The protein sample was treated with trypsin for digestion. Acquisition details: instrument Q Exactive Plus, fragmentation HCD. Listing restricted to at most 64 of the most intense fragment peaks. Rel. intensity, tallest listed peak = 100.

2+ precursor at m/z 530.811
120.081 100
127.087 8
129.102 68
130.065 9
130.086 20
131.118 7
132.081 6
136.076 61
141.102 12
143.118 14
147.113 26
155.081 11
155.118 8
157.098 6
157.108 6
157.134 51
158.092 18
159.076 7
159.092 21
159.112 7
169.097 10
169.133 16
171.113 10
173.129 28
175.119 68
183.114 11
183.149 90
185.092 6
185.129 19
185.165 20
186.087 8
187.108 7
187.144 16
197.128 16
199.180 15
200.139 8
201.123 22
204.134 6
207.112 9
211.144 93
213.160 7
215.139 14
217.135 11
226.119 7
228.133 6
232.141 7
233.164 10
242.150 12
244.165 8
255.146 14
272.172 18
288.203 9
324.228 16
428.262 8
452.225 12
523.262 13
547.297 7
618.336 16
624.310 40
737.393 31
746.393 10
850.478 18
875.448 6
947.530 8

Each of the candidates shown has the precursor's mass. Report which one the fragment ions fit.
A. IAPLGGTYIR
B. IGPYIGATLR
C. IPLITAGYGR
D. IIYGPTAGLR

Selected: C, IPLITAGYGR. The matched b and y ions number 4 for A, 4 for B, 10 for C and 3 for D.

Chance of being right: 99%
Assigned peaks: 175.12 [y1], 232.14 [y2], 452.23 [y4], 523.26 [y5], 624.31 [y6], 737.39 [y7], 850.48 [y8], 947.53 [y9], 211.14 [b2], 324.23 [b3], 157.11 [y1-H2O], 158.09 [y1-NH3], 183.15 [a2], 136.08 [imm Y]